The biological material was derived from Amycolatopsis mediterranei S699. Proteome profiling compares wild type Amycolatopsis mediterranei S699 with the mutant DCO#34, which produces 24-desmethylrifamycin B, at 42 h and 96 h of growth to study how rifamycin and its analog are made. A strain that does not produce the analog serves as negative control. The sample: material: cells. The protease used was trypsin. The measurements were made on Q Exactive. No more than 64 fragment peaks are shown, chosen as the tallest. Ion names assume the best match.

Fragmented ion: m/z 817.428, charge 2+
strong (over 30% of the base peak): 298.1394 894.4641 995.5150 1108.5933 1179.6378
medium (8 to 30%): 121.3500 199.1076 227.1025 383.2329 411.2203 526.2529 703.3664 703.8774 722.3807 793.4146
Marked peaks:
mz,ion
199.1076,int(PE-CO)
227.1025,int(PE)
298.1394,int(PEA)
411.2203,int(PEAL)
526.2529,b5+
703.3664,y13++
722.3807,y6+
793.4146,y7+
894.4641,y8+
995.5150,y9+
1108.5933,y10+
1179.6378,y11+
Best match: LDPEALTTAFEAVTR
Estimated probability: 0.99
PTMs: none; Elemental formula: C72H116N18O25; Calculated mass: 1632.8359 Da; Cleavages seen: 7 of 14; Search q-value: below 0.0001; From protein: Phthiocerol/phthiodiolone dimycocerosyl transferase (RAM_03305, A0A9R0NR74); Position in protein: 34-48; Taxon: Amycolatopsis mediterranei